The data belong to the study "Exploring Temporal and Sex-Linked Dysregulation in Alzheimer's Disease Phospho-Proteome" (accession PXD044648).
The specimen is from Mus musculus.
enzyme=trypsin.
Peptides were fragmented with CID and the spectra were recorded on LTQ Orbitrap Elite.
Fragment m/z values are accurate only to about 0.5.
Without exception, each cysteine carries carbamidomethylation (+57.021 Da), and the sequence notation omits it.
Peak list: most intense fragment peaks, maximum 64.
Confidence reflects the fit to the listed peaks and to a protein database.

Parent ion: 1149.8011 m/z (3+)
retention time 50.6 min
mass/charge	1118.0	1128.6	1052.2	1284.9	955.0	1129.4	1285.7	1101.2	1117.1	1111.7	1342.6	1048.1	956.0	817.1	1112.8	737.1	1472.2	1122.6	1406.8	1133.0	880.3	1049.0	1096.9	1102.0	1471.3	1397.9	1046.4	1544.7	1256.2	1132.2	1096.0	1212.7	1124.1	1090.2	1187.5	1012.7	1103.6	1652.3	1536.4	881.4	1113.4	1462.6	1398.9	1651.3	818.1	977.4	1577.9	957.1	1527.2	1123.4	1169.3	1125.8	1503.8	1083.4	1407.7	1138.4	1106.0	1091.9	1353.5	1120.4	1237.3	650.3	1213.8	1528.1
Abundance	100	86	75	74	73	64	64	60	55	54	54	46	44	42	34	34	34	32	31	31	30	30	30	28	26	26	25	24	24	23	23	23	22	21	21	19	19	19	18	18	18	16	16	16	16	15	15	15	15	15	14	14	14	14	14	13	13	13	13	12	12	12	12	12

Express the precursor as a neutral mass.
The m/z less the proton mass (1.00728), all multiplied by 3, is 3446.381 Da.

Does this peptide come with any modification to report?
Yes. Mods: phosphorylation on T3 and oxidation on M15.

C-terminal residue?
Lysine, K.

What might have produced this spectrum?
VPT[+79.9663]EEEDGSSLEADM[+15.9949]ECPNQRPTESSDVDK (fairly high, 95%)

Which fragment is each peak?
650.3: y6, 737.1: y13++, 817.1: y14++, 880.3: y8 or b7, 955.0: y16++, 977.4: y9, 1012.7: y17++, 1048.1: y18++, 1083.4: a10, 1117.1: p-H3PO4+++, 1169.3: y20++, 1212.7: y21++, 1256.2: y22++, 1284.9: y23++ or b22++, 1353.5: b12, 1406.8: y25++, 1471.3: y26++, 1651.3: b29++

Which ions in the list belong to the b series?
b12 and b29.

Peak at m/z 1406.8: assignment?
The peak at m/z 1406.8 is the ion y25++, which here means the last 25 residues (EDGSSLEADMECPNQRPTESSDVDK), charge 2+.

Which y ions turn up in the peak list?
y6, y9, y13, y14, y16, y17, y18, y20, y21, y22, y25 and y26.

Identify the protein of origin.
Heat shock protein 105 kDa (Hsph1, Q61699), residues 501 to 530.